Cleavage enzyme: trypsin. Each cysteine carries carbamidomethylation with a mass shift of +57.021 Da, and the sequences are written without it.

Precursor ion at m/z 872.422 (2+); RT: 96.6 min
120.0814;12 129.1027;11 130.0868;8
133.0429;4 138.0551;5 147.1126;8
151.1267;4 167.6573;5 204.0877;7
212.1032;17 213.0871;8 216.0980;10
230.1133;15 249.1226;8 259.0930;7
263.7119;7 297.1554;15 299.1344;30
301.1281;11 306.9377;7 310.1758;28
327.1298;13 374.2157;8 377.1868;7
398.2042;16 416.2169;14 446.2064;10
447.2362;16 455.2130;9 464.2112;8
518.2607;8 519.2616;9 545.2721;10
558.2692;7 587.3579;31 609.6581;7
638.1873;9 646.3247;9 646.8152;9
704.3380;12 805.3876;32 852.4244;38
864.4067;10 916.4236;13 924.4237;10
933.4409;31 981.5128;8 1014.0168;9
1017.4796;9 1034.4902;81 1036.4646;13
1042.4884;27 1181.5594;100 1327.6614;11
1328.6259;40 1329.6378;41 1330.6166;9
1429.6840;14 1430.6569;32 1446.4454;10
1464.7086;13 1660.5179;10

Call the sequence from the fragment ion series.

A precursor at m/z 872.422 with charge 2+ means a neutral mass of 1742.829 Da.

From the C-terminus, the y series, with water plus one proton (19.018) as its origin:
y1 147.1126: +128.0948 = K
y2 310.1758: +163.0632 = Y
y3 447.2362: +137.0604 = H
y5 704.3380: +257.1018 = a gap that fits A + W, or C(+57.02) + P, or E + Q (order open)
y6 805.3876: +101.0496 = T
y7 933.4409: +128.0533 = Q
y8 1034.4902: +101.0493 = T
y9 1181.5594: +147.0692 = F
y10 1328.6259: +147.0665 = F
y11 1429.6840: +101.0581 = T
What remains between the final y ion and the whole peptide (MH+)? 314.15 = a gap that fits Q + W (order open)

So far the sequence reads <314.15>TFFTQT<257.1018>HYK, with masses in place of the unread parts.

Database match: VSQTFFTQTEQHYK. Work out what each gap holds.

314.15: VSQ, 314.159 by calculation
257.1018: EQ, 257.101 by calculation
The peptide's calculated mass is 1742.826 Da.

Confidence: confident
Assigned peaks: 120.08 imm. F, 129.10 y1-H2O+, 130.09 y1-NH3+, 147.11 y1+, 212.10 internal QT-H2O, 216.10 internal SQ, 230.11 internal QT, 249.12 internal TF, 297.16 b3-H2O+, 301.13 internal HY, 310.18 y2+, 398.20 b4-H2O+, 416.22 b4+, 447.24 y3+, 464.21 internal SQTF, 545.27 b5-H2O+, 558.27 y4-NH3+, 704.34 y5+, 805.39 y6+, 916.42 y7-NH3+, 933.44 y7+, 1034.49 y8+, 1181.56 y9+, 1328.63 y10+, 1329.64 y10+ isotope, 1429.68 y11+